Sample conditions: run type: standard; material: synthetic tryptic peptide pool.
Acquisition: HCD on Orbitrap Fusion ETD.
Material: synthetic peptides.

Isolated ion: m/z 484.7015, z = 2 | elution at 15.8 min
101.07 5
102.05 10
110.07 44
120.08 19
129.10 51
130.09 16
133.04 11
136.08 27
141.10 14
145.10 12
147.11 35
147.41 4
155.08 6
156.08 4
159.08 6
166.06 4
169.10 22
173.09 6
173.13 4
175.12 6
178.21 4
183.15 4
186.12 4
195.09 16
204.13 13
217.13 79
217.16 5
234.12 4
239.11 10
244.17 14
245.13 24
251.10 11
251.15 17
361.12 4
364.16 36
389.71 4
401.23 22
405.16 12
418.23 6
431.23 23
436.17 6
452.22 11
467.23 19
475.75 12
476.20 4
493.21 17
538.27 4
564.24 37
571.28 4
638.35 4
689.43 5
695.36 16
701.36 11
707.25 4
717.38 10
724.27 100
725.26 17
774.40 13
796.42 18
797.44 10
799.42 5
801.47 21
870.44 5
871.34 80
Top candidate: FPC[Carbamidomethyl]AEC[Carbamidomethyl]GK
Reliability: 0.80
Could also be: PFC[Carbamidomethyl]AEC[Carbamidomethyl]GK, 0.20
Fragment annotation under the best match:
101.07 5 ?
102.05 10 imm(E)
110.07 44 ?
120.08 19 imm(F)
129.10 51 y1-18
130.09 16 y1-17
133.04 11 imm(C(cam))
136.08 27 ?
141.10 14 ?
145.10 12 ?
147.11 35 y1
147.41 4 ?
155.08 6 ?
156.08 4 ?
159.08 6 ?
166.06 4 ?
169.10 22 ?
173.09 6 ?
173.13 4 ?
175.12 6 ?
178.21 4 ?
183.15 4 ?
186.12 4 y2-18
195.09 16 ?
204.13 13 y2
217.13 79 a2
217.16 5 ?
234.12 4 ?
239.11 10 ?
244.17 14 ?
245.13 24 b2
251.10 11 ?
251.15 17 ?
361.12 4 internal-C[Carbamidomethyl]AE
364.16 36 y3
389.71 4 ?
401.23 22 ?
405.16 12 b3
418.23 6 ?
431.23 23 ?
436.17 6 ?
452.22 11 ?
467.23 19 ?
475.75 12 ?
476.20 4 b4
493.21 17 y4
538.27 4 ?
564.24 37 y5
571.28 4 ?
638.35 4 ?
689.43 5 ?
695.36 16 ?
701.36 11 ?
707.25 4 y6-17
717.38 10 ?
724.27 100 y6
725.26 17 y6 iso1
774.40 13 ?
796.42 18 ?
797.44 10 ?
799.42 5 ?
801.47 21 ?
870.44 5 ?
871.34 80 ?